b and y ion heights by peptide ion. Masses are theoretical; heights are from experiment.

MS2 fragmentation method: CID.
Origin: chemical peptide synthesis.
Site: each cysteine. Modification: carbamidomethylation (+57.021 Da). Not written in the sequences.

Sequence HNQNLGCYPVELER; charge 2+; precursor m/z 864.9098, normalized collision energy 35
(252.109, 76) b(2); (304.162, 34) y(2)
(380.168, 29) b(3); (417.246, 139) y(3)
(453.240, 16) y(7)^2+; (494.209, 86) b(8)^2+
(494.211, 86) b(4); (533.255, 4) y(8)^2+
(542.735, 3) b(9)^2+; (546.288, 126) y(4)
(561.766, 6) y(9)^2+; (592.269, 6) b(10)^2+
(607.295, 258) b(5); (618.308, 6) y(10)^2+
(645.357, 32) y(5); (656.791, 4) b(11)^2+
(664.316, 60) b(6); (675.330, 8) y(11)^2+
(713.333, 5) b(12)^2+; (739.359, 12) y(12)^2+
(742.409, 699) y(6); (824.347, 142) b(7)
(905.473, 322) y(7); (987.410, 261) b(8)
(1065.503, 195) y(8); (1084.463, 11) b(9)
(1122.525, 999) y(9); (1183.531, 83) b(10)
(1235.609, 265) y(10); (1312.574, 115) b(11)
(1349.652, 316) y(11); (1425.658, 39) b(12)
(1477.710, 320) y(12); (1554.701, 95) b(13)
(1591.753, 98) y(13)

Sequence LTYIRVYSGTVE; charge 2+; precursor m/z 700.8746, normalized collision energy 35
(215.139, 18) b(2); (247.129, 140) y(2)
(348.177, 26) y(3); (378.202, 34) b(3)
(405.198, 129) y(4); (455.263, 7) b(7)^2+
(491.286, 61) b(4); (492.230, 402) y(5)
(498.779, 19) b(8)^2+; (512.277, 55) y(9)^2+
(527.290, 38) b(9)^2+; (577.814, 340) b(10)^2+
(593.809, 105) y(10)^2+; (627.348, 746) b(11)^2+
(644.333, 21) y(11)^2+; (647.388, 199) b(5)
(655.293, 178) y(6); (746.456, 301) b(6)
(754.362, 111) y(7); (909.519, 999) b(7)
(910.463, 688) y(8); (996.551, 512) b(8)
(1023.547, 135) y(9); (1053.573, 139) b(9)
(1154.620, 585) b(10); (1186.610, 167) y(10)
(1253.689, 203) b(11); (1287.658, 9) y(11)

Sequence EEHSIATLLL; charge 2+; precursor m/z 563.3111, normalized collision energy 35
(245.186, 124) y(2); (259.092, 3) b(2)
(298.637, 1) b(5)^2+; (334.156, 1) b(6)^2+
(358.270, 29) y(3); (384.680, 2) b(7)^2+
(396.151, 5) b(3); (434.269, 1) y(8)^2+
(441.222, 255) b(8)^2+; (459.318, 31) y(4)
(483.183, 1) b(4); (497.764, 999) b(9)^2+
(530.355, 20) y(5); (596.267, 22) b(5)
(643.439, 3) y(6); (667.305, 50) b(6)
(730.471, 2) y(7); (768.352, 67) b(7)
(867.530, 2) y(8); (881.436, 377) b(8)
(994.520, 100) b(9); (996.572, 2) y(9)

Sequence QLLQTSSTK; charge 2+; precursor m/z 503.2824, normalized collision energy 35
(147.113, 51) y(1); (242.150, 340) b(2)
(248.160, 42) y(2); (262.140, 11) y(5)^2+
(326.169, 68) y(6)^2+; (335.193, 126) y(3)
(355.234, 155) b(3); (382.711, 328) y(7)^2+
(422.225, 382) y(4); (439.253, 63) y(8)^2+
(483.293, 84) b(4); (523.272, 999) y(5)
(584.340, 48) b(5); (651.331, 495) y(6)
(671.372, 25) b(6); (758.404, 21) b(7)
(764.415, 396) y(7); (859.452, 129) b(8)
(877.499, 169) y(8)

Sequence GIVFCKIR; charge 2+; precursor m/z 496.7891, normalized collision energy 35
(171.113, 83) b(2); (175.119, 223) y(1)
(270.181, 131) b(3); (288.203, 121) y(2)
(288.668, 121) y(4)^2+; (362.202, 329) y(5)^2+
(411.736, 999) y(6)^2+; (416.298, 124) y(3)
(417.250, 57) b(4); (468.278, 82) y(7)^2+
(576.329, 363) y(4); (577.280, 129) b(5)
(705.375, 19) b(6); (723.397, 653) y(5)
(818.459, 280) b(7); (822.465, 260) y(6)

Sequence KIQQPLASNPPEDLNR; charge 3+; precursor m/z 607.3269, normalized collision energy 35
(175.119, 2) y(1); (242.186, 10) b(2)
(259.140, 2) y(4)^2+; (289.162, 7) y(2)
(298.182, 5) b(5)^2+; (354.724, 16) b(6)^2+
(370.245, 27) b(3); (372.188, 8) y(6)^2+
(390.242, 43) b(7)^2+; (402.246, 18) y(3)
(420.714, 999) y(7)^2+; (477.736, 80) y(8)^2+
(490.780, 230) b(9)^2+; (498.303, 70) b(4)
(517.273, 29) y(4); (521.252, 92) y(9)^2+
(539.306, 159) b(10)^2+; (556.770, 29) y(10)^2+
(587.833, 11) b(11)^2+; (646.315, 14) y(5)
(652.354, 24) b(12)^2+; (661.839, 56) y(12)^2+
(708.440, 40) b(6); (709.867, 22) b(13)^2+
(725.868, 26) y(13)^2+; (743.368, 227) y(6)
(766.409, 7) b(14)^2+; (779.477, 74) b(7)
(789.897, 5) y(14)^2+; (823.431, 13) b(15)^2+
(840.421, 368) y(7); (846.439, 16) y(15)^2+
(866.509, 60) b(8); (954.464, 16) y(8)
(980.552, 263) b(9); (1041.496, 12) y(9)
(1112.533, 4) y(10); (1225.617, 1) y(11)

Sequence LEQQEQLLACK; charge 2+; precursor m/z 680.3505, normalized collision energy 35
(243.134, 61) b(2); (302.678, 3) y(5)^2+
(307.143, 523) y(2); (371.193, 78) b(3)
(378.181, 999) y(3); (431.229, 11) y(7)^2+
(491.265, 509) y(4); (495.258, 8) y(8)^2+
(499.251, 130) b(4); (559.287, 557) y(9)^2+
(604.349, 308) y(5); (623.808, 61) y(10)^2+
(628.294, 154) b(5); (732.407, 191) y(6)
(756.352, 128) b(6); (861.450, 236) y(7)
(869.436, 285) b(7); (982.520, 666) b(8)
(989.508, 226) y(8); (1053.557, 457) b(9)
(1117.567, 142) y(9); (1213.588, 108) b(10)
(1246.610, 7) y(10)

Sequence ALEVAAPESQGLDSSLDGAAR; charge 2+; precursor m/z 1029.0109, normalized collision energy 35
(314.171, 15) b(3); (317.193, 3) y(3)
(374.215, 47) y(4); (413.239, 26) b(4)
(484.277, 72) b(5); (489.242, 33) y(5)
(531.265, 1) y(11)^2+; (555.314, 218) b(6)
(595.294, 2) y(12)^2+; (602.326, 22) y(6)
(638.810, 2) y(13)^2+; (652.366, 5) b(7)
(689.358, 50) y(7); (703.331, 1) y(14)^2+
(751.858, 221) y(15)^2+; (776.390, 107) y(8)
(781.409, 19) b(8); (787.376, 183) y(16)^2+
(822.895, 52) y(17)^2+; (868.441, 23) b(9)
(872.429, 93) y(18)^2+; (891.417, 128) y(9)
(936.950, 37) y(19)^2+; (996.500, 76) b(10)
(1004.501, 35) y(10); (1053.521, 11) b(11)
(1061.522, 224) y(11); (1166.605, 49) b(12)
(1189.581, 45) y(12); (1276.613, 105) y(13)
(1281.632, 35) b(13); (1368.664, 18) b(14)
(1405.655, 18) y(14); (1455.696, 12) b(15)
(1502.708, 999) y(15); (1568.780, 17) b(16)
(1573.745, 195) y(16); (1644.782, 82) y(17)
(1683.807, 21) b(17); (1740.829, 4) b(18)
(1743.851, 6) y(18); (1811.866, 25) b(19)
(1872.893, 1) y(19); (1882.903, 16) b(20)

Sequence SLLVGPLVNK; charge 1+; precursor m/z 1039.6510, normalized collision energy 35
(314.207, 17) b(3); (360.224, 57) y(3)
(413.276, 25) b(4); (470.297, 22) b(5)
(473.308, 14) y(4); (567.350, 53) b(6)
(570.361, 364) y(5); (627.382, 999) y(6)
(680.434, 186) b(7); (726.451, 437) y(7)
(779.503, 219) b(8); (839.535, 315) y(8)
(893.545, 72) b(9); (952.619, 9) y(9)

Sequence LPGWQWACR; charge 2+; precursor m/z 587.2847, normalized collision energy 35
(175.119, 6) y(1); (211.144, 14) b(2)
(268.166, 9) b(3); (335.150, 26) y(2)
(360.666, 3) y(5)^2+; (406.187, 56) y(3)
(453.706, 6) y(6)^2+; (454.245, 44) b(4)
(482.216, 5) y(7)^2+; (530.743, 999) y(8)^2+
(582.303, 4) b(5); (592.266, 64) y(4)
(720.325, 165) y(5); (768.383, 14) b(6)
(839.420, 12) b(7); (906.404, 34) y(6)
(963.425, 156) y(7); (999.451, 9) b(8)
(1060.478, 19) y(8)

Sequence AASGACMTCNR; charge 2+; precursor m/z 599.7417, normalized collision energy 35
(175.119, 17) y(1); (230.114, 26) b(3)
(287.135, 25) b(4); (289.162, 73) y(2)
(341.144, 13) y(5)^2+; (358.172, 140) b(5)
(421.159, 85) y(6)^2+; (449.193, 241) y(3)
(456.678, 42) y(7)^2+; (485.189, 87) y(8)^2+
(518.203, 84) b(6); (528.705, 999) y(9)^2+
(550.240, 374) y(4); (564.223, 69) y(10)^2+
(649.243, 84) b(7); (681.281, 281) y(5)
(750.291, 86) b(8); (841.311, 590) y(6)
(910.322, 45) b(9); (912.348, 106) y(7)
(969.370, 143) y(8); (1024.365, 36) b(10)
(1056.402, 83) y(9); (1127.439, 1) y(10)

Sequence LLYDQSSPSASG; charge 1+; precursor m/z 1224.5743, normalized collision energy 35
(390.239, 9) b(3); (418.193, 232) y(5)
(505.225, 200) y(6); (505.266, 200) b(4)
(592.257, 101) y(7); (633.324, 147) b(5)
(720.316, 251) y(8); (720.356, 251) b(6)
(807.388, 728) b(7); (835.343, 128) y(9)
(904.441, 53) b(8); (991.473, 158) b(9)
(998.406, 254) y(10); (1062.510, 999) b(10)
(1111.490, 14) y(11); (1149.542, 760) b(11)